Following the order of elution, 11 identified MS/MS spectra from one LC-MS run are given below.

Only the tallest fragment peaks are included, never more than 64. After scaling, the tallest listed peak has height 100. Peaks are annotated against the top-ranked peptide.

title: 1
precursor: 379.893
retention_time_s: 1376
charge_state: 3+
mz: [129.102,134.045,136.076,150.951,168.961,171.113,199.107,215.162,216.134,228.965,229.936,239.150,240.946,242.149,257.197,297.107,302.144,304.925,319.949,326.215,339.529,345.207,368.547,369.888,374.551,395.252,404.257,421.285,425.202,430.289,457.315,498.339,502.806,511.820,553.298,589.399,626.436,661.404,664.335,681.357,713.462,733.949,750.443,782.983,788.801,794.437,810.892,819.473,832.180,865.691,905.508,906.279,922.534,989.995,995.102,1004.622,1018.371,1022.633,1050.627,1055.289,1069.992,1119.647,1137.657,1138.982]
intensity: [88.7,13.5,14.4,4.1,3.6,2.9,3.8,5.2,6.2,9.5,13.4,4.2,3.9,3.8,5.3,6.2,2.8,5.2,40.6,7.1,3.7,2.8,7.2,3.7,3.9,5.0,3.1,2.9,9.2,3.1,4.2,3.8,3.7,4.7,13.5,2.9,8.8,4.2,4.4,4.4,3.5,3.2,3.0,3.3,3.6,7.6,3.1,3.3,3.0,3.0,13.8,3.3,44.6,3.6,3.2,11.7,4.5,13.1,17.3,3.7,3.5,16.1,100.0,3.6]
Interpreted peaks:
y1 +D 134.045
y2 +Y 297.107
y3 +K 425.202
y4 +K 553.298
y5 +Q 681.357
y6 +I 794.437
y7 +K 922.534
y8 +K 1050.627
b2 +SK 216.134
b4 +KI 457.315
b6 +QK 713.462
b7^2+ +K 421.285
b8 +Y 1004.622
y5-17 664.335
y7-17 905.508
b2-17 199.107
b3-18 326.215
p 1137.657
int(KKIQ) 498.339
Imm-Y 136.076
Candidates:
1) SKKIQKKYD (99%)
PTMs: none
Formula: C51H88N14O15
From protein: Small ribosomal subunit protein eS8 (RPS8, P62241)
Species: Homo sapiens

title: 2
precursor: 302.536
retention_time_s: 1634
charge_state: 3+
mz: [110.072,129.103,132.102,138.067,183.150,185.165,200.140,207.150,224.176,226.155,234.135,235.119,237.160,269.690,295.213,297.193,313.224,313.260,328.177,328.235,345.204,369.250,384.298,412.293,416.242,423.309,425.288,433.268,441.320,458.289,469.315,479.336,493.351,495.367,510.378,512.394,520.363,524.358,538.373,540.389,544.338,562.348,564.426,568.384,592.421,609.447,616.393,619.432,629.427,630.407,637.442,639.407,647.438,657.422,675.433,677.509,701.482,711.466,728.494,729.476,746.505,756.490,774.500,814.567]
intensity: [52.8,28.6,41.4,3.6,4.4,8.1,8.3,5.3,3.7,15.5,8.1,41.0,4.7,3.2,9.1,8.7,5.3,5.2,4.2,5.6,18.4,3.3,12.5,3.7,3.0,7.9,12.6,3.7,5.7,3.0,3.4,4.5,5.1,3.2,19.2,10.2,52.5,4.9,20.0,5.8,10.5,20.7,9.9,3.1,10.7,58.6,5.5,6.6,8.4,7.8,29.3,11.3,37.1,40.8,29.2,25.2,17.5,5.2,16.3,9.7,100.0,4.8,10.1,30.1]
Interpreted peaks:
y1 +L 132.102
b2 +HP 235.119
b5 +KAK 562.348
b6 +L 675.433
b7 +V 774.500
b3-18 345.204
b4-18 416.242
b5-18 544.338
b6-18 657.422
b7-18 756.490
a6 647.438
a7 746.505
int(PKA) 297.193
int(AKL) 313.224
int(KAK) 328.235
int(AKLV) 412.293
int(PKAK) 425.288
int(KAKL) 441.320
int(PKAKL) 538.373
int(PKAKLV) 637.442
Imm-H 110.072
Candidates:
1) HPKAKLVL (99%)
PTMs: none
Formula: C43H76N12O9
From protein: Ornithine decarboxylase (ODC1, P11926)
Species: Homo sapiens

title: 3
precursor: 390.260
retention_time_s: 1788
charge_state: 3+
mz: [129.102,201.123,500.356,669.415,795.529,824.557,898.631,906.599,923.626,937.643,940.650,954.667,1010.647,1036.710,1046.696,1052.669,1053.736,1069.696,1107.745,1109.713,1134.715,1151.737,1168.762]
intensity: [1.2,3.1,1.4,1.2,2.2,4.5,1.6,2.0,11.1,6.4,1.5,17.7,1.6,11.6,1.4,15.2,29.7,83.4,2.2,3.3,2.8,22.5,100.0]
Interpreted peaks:
y4 500.356
y7 +KRR 940.650
y8 +L 1053.736
b5 669.415
y6-17 795.529
y7-17 923.626
y8-17 1036.710
a2 201.123
p 1168.762
Candidates:
1) DLKRRILRV (90%)
PTMs: none
Formula: C51H97N19O12
From protein: Diacylglycerol lipase-beta (DAGLB, Q8NCG7)
Species: Homo sapiens

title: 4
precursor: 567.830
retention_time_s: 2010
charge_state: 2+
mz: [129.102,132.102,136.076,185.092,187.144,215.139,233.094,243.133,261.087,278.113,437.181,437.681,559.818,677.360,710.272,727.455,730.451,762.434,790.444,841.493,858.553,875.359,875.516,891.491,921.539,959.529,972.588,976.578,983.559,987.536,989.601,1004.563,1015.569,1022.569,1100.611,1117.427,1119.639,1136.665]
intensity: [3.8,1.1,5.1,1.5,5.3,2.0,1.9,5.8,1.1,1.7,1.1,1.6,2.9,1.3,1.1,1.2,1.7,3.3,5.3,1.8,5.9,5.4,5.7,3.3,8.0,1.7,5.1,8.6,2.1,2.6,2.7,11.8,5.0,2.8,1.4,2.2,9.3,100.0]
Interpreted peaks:
y1 +L 132.102
b2 +YN 278.113
y2-18 243.133
b2-17 261.087
Imm-Y 136.076
Candidates:
1) YNKQKVLEL (85%)
PTMs: none
Formula: C52H87N13O15
From protein: Sacsin (SACS, Q9NZJ4)
Species: Homo sapiens

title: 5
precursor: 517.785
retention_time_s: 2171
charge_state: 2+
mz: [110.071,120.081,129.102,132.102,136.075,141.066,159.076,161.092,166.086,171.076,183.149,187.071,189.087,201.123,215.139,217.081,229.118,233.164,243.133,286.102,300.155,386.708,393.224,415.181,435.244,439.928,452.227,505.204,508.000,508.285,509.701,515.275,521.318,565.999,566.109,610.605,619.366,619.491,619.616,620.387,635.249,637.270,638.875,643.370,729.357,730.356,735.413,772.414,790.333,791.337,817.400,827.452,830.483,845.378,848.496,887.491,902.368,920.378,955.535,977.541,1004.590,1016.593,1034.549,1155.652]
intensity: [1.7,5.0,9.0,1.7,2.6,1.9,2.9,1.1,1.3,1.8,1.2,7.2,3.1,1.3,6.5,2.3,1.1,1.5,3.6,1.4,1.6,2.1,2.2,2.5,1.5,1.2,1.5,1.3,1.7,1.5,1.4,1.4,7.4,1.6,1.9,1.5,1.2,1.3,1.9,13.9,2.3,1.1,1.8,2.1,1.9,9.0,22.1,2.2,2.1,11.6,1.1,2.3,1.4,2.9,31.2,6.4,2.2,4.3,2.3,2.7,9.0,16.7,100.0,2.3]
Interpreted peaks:
y1 +F 166.086
y3 +RA 393.224
y4 +K 521.318
y5 +V 620.387
y6 +D 735.413
y7 +L 848.496
y8 +E 977.541
b2 +GE 187.071
b3 +L 300.155
b4 +D 415.181
b8^2+ 435.244
y7-18 830.483
a2 159.076
Imm-F 120.081
Candidates:
1) GELDVKRAF (99%)
PTMs: none
Formula: C46H75N13O14
From protein: AKT-interacting protein (AKTIP, Q9H8T0)
Species: Homo sapiens

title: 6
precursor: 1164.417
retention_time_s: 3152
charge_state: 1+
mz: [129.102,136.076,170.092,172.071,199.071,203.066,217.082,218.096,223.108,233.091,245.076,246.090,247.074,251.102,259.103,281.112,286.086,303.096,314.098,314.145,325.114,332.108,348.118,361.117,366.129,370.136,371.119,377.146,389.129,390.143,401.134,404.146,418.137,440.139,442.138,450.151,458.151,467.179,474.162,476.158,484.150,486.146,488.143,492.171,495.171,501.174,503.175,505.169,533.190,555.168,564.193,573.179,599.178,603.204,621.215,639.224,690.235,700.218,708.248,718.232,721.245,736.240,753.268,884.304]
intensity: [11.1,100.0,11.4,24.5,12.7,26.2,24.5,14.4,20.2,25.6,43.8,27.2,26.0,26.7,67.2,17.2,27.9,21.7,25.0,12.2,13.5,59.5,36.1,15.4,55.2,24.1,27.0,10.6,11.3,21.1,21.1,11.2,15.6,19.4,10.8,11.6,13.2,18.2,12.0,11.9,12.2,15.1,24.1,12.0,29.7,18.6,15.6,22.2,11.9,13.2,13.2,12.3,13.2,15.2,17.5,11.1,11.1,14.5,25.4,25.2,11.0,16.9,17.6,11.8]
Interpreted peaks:
y2 +DF 281.112
b2 +YS 251.102
b3 +D 366.129
b4 +E 495.171
b6 +SG 639.224
b7 +N 753.268
b8 +M 884.304
b5-18 564.193
b6-18 621.215
b7-17 736.240
a2 223.108
a4 467.179
int(SGN) 259.103
int(SDE-18) 314.098
int(SDE) 332.108
int(NMD) 361.117
int(DESG) 389.129
int(SGNM) 390.143
int(GNMD) 418.137
Imm-Y 136.076
Candidates:
1) YSDESGNMDF (99%)
PTMs: none
Formula: C48H65N11O21S
From protein: Calpain small subunit 1 (CAPNS1, P04632)
Species: Homo sapiens

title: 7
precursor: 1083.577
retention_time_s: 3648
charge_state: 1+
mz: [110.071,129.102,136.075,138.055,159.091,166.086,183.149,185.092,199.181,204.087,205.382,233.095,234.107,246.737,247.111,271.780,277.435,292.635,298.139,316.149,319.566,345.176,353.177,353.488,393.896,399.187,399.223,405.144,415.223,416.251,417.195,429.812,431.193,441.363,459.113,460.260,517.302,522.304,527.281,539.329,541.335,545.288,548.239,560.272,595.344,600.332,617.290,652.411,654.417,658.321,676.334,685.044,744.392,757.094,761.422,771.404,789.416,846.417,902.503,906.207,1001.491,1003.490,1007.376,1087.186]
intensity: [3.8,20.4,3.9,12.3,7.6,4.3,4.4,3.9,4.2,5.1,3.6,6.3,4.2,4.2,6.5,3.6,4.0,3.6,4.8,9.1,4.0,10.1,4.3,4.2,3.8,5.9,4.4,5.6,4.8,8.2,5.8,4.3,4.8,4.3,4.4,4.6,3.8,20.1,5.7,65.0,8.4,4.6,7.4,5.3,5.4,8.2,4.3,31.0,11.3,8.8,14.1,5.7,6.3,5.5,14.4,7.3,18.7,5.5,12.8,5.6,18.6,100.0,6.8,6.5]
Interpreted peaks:
b3 +KTD 345.176
b5 +VT 545.288
b6 +M 676.334
b7 +L 789.416
b8 +L 902.503
b5-18 527.281
b6-18 658.321
b7-18 771.404
a7 761.422
Imm-Y 136.075
Candidates:
1) KTDVTMLLY (90%)
PTMs: none
Formula: C49H82N10O15S
From protein: Nipped-B-like protein (NIPBL, Q6KC79)
Species: Homo sapiens

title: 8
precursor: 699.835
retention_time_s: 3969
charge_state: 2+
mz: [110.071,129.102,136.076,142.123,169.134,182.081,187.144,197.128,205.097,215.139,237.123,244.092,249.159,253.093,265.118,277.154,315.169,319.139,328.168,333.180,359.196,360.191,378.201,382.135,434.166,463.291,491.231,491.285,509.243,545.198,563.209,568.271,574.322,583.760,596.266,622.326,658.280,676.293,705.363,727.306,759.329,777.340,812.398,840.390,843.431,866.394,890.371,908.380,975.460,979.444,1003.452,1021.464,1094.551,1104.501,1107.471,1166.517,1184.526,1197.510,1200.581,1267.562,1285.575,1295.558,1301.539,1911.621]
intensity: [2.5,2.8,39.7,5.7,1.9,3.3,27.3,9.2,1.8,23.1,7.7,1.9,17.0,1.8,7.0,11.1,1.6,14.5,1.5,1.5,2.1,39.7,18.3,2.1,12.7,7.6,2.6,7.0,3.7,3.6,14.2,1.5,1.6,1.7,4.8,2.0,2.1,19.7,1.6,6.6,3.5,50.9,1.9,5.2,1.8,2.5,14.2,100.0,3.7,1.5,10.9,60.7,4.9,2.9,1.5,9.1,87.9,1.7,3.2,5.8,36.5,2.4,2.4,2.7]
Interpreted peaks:
y1 +Y 182.081
y2 +H 319.139
y3 +D 434.166
y4 +E 563.209
y5 +L 676.293
y6 +T 777.340
y7 +M 908.380
y8 +L 1021.464
y9 +Y 1184.526
y10 +T 1285.575
b2 +IT 215.139
b3 +Y 378.201
b4 +L 491.285
b5 +M 622.326
y4-18 545.198
y5-18 658.280
y6-18 759.329
y7-18 890.371
y8-18 1003.452
y9-18 1166.517
y9-18^2+ 583.760
y10-18 1267.562
b2-18 197.128
b3-18 360.191
b6-18 705.363
a2 187.144
a4 463.291
int(TY-28) 237.123
int(YL-28) 249.159
int(DH) 253.093
int(TY) 265.118
int(YL) 277.154
int(EDH) 382.135
int(TYLM) 509.243
Imm-H 110.071
Imm-Y 136.076
Candidates:
1) ITYLMTLEDHY (99%)
PTMs: none
Formula: C64H95N13O20S
From protein: 3',5'-cyclic-AMP phosphodiesterase 4D (PDE4D, Q08499)
Species: Homo sapiens

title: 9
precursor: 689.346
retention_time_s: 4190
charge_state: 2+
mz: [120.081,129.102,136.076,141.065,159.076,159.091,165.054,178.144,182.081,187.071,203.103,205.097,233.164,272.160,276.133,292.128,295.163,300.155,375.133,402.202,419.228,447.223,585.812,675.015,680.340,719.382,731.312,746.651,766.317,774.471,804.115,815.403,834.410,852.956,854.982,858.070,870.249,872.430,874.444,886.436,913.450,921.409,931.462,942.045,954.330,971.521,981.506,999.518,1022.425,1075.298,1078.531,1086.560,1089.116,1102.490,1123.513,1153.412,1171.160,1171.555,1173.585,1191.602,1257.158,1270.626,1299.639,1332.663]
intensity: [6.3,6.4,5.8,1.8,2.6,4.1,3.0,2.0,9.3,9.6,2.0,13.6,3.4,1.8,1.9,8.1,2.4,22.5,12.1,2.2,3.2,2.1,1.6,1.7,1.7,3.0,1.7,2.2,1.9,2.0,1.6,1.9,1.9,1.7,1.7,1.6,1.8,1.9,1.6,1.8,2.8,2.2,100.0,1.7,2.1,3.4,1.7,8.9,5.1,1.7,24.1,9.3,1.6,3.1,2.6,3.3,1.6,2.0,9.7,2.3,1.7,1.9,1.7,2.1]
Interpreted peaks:
y1 +W 205.097
y2 +S 292.128
y6 719.382
y7 +D 834.410
y8 +P 931.462
y9 +F 1078.531
b2 +GE 187.071
b3 +L 300.155
b4 +F 447.223
b7 +PDR 815.403
b8 +A 886.436
b9 +L 999.518
b10 +S 1086.560
b11 +S 1173.585
y8-18 913.450
b9-18 981.506
a2 159.076
a3 272.160
a4 419.228
p-18^2+ 680.340
Imm-F 120.081
Imm-W 159.091
Candidates:
1) GELFPDRALSSW (99%)
PTMs: none
Formula: C63H92N16O19
From protein: Regulator of telomere elongation helicase 1 (RTEL1, Q9NZ71)
Species: Homo sapiens

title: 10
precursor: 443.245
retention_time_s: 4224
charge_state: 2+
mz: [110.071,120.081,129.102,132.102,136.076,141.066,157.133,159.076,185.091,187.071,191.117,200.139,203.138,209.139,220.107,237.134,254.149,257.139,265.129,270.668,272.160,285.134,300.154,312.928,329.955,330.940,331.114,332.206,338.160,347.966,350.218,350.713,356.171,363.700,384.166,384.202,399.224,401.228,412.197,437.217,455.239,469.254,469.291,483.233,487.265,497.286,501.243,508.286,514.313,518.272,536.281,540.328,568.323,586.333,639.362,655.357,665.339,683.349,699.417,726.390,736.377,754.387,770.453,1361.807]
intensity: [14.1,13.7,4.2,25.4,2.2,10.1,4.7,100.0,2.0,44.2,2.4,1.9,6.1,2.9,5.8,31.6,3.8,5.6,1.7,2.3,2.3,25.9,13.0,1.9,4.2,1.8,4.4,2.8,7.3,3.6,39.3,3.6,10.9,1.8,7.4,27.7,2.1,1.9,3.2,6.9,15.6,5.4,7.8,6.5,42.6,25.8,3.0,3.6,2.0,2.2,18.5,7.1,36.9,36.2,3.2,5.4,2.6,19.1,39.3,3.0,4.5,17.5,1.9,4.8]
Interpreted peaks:
y1 +L 132.102
y2 +A 203.138
y4 +HF 487.265
y5 +V 586.333
y6 +L 699.417
y7 +A 770.453
b2 +DA 187.071
b3 +L 300.154
b4 +V 399.224
b5 +H 536.281
b6 +F 683.349
b7 +A 754.387
y4-18 469.254
b5-18 518.272
b6-18 665.339
b7-18 736.377
a2 159.076
a3 272.160
a5 508.286
a6 655.357
a7 726.390
int(VH-28) 209.139
int(VH) 237.134
int(HF-28) 257.139
int(HF) 285.134
int(LVH) 350.218
int(HFA) 356.171
int(VHF) 384.202
int(VHFA) 455.239
int(LVHF) 497.286
Imm-H 110.071
Imm-F 120.081
Candidates:
1) DALVHFAL (99%)
PTMs: none
Formula: C42H64N10O11
From protein: Emopamil-binding protein-like (EBPL, Q9BY08)
Species: Homo sapiens

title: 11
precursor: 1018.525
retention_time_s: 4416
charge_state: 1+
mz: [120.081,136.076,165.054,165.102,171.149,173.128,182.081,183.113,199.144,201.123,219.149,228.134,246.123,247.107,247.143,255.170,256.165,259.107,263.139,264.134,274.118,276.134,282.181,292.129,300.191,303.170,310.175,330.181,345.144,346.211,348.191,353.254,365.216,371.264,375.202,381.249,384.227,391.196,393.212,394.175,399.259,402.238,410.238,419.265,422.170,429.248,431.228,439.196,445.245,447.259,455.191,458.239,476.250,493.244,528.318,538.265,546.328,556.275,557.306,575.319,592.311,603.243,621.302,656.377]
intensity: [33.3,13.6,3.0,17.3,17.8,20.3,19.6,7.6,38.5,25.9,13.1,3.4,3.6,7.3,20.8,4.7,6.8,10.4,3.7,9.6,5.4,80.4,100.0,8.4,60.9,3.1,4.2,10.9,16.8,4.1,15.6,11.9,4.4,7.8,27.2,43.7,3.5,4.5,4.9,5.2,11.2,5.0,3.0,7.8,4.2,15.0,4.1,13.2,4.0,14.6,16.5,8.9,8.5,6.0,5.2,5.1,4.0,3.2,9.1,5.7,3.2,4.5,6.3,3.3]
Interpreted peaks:
y1 +Y 182.081
y2 +Y 345.144
b2 +VV 199.144
b3 +T 300.191
b4 +V 399.259
b5 +F 546.328
y3-18 455.191
y4-17 603.243
b4-18 381.249
b5-18 528.318
b6-18 656.377
a2 171.149
a4 371.264
int(TVF-18) 330.181
int(TVF) 348.191
int(VFQ) 375.202
int(FQY) 439.196
int(VTVF) 447.259
int(TVFQ) 476.250
int(VFQY) 538.265
Imm-F 120.081
Imm-Y 136.076
Candidates:
1) VVTVFQYY (99%)
PTMs: none
Formula: C51H71N9O13
From protein: Rho family-interacting cell polarization regulator 2 (RIPOR2, Q9Y4F9)
Species: Homo sapiens

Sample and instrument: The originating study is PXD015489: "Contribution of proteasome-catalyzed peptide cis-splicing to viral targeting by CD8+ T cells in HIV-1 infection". Organism(s): Homo sapiens. Sample conditions: strain: C8166; material: T cell line cells; treatment: uninfected; extract: HLA class I-bound peptides (W6/32 immunoprecipitation). The samples were not digested with a protease. Acquired on Orbitrap Fusion Lumos.